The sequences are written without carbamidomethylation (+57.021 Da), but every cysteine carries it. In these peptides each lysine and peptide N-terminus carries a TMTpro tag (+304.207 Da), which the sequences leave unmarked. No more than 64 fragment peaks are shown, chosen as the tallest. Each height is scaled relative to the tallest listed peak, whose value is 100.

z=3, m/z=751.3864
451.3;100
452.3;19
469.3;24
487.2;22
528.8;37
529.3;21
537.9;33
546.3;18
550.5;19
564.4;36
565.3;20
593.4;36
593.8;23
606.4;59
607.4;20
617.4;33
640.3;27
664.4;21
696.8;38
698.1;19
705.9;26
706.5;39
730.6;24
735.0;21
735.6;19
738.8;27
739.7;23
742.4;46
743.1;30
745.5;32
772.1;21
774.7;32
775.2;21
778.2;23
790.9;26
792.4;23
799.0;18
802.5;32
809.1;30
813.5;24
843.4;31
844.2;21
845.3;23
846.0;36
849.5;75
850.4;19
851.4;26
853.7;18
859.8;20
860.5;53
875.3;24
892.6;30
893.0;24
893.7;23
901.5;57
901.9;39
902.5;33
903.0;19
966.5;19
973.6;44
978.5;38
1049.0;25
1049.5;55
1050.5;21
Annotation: 469.3 -> y3+, 606.4 -> y4+, 792.4 -> y5+, 849.5 -> y6+, 978.5 -> y7+, 1049.5 -> y8+, 640.3 -> y10++, 696.8 -> y11++, 617.4 -> b4+, 860.5 -> b6+, 973.6 -> b7+, 537.9 -> b8++, 892.6 -> b14++, 528.8 -> b8-H2O++, 593.4 -> b9-H2O++, 607.4 -> y4+ isotope, 850.4 -> y6+ isotope, 1050.5 -> y8+ isotope
Match: ALGAQDLTEAEGWHFFR 0.99
Modified residues: only the fixed ones; Formula: C97[13C]7H151N25[15N]2O29; Monoisotopic mass: 2251.1347 Da; Error: +1.2 ppm; Cleavages seen: 10 of 16; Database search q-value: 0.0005; Residues the ladder does not order: A1-A4, Q5-D6, F15-R17

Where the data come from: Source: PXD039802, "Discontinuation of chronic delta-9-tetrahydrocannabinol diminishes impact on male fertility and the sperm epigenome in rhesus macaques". Biological source: Macaca mulatta. Conditions of this sample: run type: fraction series; material: seminal fluid; mixed conditions: pre-THC, moderate THC, heavy THC and post-discontinuation samples plus pooled reference. Digestion protease: trypsin. Run on Orbitrap Fusion. Low-resolution MS/MS; allow 0.5 m/z on fragment masses.